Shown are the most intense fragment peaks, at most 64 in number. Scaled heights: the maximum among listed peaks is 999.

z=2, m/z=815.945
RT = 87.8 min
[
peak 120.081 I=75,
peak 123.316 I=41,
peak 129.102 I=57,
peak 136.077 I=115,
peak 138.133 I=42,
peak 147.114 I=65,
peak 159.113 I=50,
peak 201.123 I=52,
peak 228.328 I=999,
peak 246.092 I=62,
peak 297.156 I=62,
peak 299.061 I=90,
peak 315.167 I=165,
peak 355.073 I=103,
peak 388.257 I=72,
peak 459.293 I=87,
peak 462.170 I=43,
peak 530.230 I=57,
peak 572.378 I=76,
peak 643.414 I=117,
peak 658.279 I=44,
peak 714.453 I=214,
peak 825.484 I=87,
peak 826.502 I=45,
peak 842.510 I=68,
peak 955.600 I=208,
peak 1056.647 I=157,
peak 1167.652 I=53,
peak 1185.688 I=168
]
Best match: LSNMETLQAALAQIK - very strong, 99%
Mods: none | Calculated monoisotopic mass: 1629.8760 Da | Bond coverage: 12 of 14 | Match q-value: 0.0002 | From protein: Outer membrane protein assembly factor BamA (bamA, A0AAX2J2Y1) | Position in protein: 340-354 | Protein's organism: Kingella kingae | Measured neutral mass: 1629.875 Da
Ions assigned: 147.114 is y1; 388.257 is y3; 459.293 is y4; 572.378 is y5; 643.414 is y6; 714.453 is y7; 842.510 is y8; 955.600 is y9; 1056.647 is y10; 1185.688 is y11; 201.123 is b2; 315.167 is b3; 129.102 is y1-18; 825.484 is y8-17; 297.156 is b3-18; 246.092 is int(NM); 462.170 is int(SNME)

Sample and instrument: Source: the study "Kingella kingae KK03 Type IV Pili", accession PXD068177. The sample under study is from Kingella kingae PYKK081. Proteolytic enzyme: trypsin. Instrument | Orbitrap Exploris 480.